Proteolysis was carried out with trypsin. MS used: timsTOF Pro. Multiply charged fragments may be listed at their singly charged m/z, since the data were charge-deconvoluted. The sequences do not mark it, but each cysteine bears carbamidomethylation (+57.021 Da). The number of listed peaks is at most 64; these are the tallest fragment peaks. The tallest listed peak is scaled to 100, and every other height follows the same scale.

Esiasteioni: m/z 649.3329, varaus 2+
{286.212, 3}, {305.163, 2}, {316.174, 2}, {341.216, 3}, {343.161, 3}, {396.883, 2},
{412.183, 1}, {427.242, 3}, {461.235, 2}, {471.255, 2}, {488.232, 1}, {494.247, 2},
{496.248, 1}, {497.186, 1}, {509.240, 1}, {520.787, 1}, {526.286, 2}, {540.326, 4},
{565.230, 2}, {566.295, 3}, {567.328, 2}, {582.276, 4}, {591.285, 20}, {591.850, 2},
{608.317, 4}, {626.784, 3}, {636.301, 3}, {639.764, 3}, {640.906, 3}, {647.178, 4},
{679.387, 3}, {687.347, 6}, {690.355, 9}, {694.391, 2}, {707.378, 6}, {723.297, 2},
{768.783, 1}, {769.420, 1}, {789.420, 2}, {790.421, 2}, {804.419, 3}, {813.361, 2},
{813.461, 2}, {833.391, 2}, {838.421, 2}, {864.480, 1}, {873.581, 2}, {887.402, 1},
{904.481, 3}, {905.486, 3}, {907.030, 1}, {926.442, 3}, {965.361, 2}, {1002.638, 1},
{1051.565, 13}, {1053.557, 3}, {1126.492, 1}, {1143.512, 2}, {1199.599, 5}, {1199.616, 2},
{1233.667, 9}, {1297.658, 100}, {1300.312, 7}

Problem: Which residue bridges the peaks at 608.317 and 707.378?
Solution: Gap of 99.061 observed, consistent with residue mass 99.068 for valine (V).

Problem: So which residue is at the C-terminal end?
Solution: R (arginine).

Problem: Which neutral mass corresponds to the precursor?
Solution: 1296.651 Da, where the mass equals 2 times (m/z − 1.00728).

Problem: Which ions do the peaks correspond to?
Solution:
  591.285 y5
  690.355 y6 +V
  904.481 y7 +K(hib)
  1051.565 y8 +F
  526.286 y8^2
  608.317 b4
  707.378 b5 +V
  804.419 b6 +P
  496.248 b8-NH3^2
  679.387 a5
  1297.658 parent
  509.240 internal-M(ox)FK(hib)
  905.486 y7 isotope

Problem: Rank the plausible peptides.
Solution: VM(ox)FK(hib)VPGFDR
ID confidence: fairly high

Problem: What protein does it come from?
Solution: Acyl-coenzyme A thioesterase 13 (Acot13, Q9CQR4), residues 14 to 23.